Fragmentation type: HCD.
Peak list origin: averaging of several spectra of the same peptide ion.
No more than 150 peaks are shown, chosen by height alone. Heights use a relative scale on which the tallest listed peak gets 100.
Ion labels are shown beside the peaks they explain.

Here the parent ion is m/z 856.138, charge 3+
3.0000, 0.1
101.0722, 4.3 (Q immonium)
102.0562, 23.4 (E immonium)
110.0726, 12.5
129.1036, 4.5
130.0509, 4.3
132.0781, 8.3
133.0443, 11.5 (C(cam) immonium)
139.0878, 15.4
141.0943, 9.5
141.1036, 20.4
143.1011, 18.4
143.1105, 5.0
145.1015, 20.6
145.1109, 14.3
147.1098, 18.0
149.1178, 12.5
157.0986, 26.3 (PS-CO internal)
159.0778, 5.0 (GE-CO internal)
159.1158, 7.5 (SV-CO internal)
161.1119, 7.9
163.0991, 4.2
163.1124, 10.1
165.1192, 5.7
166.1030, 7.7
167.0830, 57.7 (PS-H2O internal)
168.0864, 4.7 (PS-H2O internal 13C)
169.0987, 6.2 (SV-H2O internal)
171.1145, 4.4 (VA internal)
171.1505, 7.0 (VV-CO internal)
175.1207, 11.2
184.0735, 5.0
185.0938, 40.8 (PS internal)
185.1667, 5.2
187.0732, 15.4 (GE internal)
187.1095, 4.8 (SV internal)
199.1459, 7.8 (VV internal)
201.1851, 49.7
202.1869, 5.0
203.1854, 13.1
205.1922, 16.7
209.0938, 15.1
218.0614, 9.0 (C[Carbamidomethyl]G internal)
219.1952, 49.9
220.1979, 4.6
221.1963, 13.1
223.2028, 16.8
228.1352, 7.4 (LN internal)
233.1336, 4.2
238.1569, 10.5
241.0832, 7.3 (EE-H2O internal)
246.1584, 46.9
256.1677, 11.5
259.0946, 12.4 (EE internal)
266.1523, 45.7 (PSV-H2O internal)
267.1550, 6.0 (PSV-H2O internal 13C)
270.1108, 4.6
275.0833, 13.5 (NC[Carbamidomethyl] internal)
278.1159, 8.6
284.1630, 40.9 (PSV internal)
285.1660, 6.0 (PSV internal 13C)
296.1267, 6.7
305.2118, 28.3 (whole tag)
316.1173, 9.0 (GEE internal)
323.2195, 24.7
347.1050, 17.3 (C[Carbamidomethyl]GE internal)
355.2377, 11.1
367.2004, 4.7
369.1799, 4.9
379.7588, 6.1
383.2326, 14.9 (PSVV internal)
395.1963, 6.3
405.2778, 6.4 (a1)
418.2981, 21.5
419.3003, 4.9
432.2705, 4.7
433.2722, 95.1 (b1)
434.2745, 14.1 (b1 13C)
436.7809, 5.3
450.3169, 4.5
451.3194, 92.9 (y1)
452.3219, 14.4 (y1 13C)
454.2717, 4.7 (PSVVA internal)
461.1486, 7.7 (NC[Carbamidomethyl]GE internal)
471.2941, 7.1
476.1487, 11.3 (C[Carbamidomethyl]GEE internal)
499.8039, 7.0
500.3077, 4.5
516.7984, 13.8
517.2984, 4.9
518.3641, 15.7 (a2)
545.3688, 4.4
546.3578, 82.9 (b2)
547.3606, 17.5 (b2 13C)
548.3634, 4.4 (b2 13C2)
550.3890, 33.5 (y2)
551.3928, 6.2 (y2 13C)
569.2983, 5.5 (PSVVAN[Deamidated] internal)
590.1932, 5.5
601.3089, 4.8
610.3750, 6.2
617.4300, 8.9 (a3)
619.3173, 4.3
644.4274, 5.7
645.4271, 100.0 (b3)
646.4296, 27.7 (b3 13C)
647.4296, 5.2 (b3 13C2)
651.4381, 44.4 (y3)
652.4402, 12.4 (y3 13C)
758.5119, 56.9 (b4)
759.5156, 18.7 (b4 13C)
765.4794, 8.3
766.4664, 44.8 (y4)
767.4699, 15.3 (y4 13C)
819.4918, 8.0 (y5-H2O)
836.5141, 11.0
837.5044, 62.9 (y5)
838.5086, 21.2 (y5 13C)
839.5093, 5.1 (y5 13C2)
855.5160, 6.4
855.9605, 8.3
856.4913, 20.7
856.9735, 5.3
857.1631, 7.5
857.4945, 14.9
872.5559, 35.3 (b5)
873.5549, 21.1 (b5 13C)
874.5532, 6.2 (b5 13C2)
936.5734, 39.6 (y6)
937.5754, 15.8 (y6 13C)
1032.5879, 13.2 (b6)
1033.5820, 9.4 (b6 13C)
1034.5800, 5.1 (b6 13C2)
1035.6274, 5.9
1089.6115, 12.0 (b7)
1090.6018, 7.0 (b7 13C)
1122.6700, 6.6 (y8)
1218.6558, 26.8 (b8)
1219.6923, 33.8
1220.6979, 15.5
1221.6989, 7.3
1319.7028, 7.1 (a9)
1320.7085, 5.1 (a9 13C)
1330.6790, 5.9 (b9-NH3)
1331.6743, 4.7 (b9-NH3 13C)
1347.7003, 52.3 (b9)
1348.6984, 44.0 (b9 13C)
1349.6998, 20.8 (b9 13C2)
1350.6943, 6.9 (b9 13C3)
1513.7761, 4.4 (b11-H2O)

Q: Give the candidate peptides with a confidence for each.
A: [iTRAQ8plex]-QIVLNC[Carbamidomethyl]GEEPSVVAN[Deamidated]TVK[iTRAQ8plex] (near certain, 99%)

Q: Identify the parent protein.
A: Chaperonin GroEL (groEL, P0A6F5), residues 453 to 470.

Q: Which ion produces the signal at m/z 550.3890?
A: The ion y2 accounts for m/z 550.3890: the last 2 residues (VK), charge 1+.

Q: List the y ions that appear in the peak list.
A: y1, y2, y3, y4, y5, y6 and y8.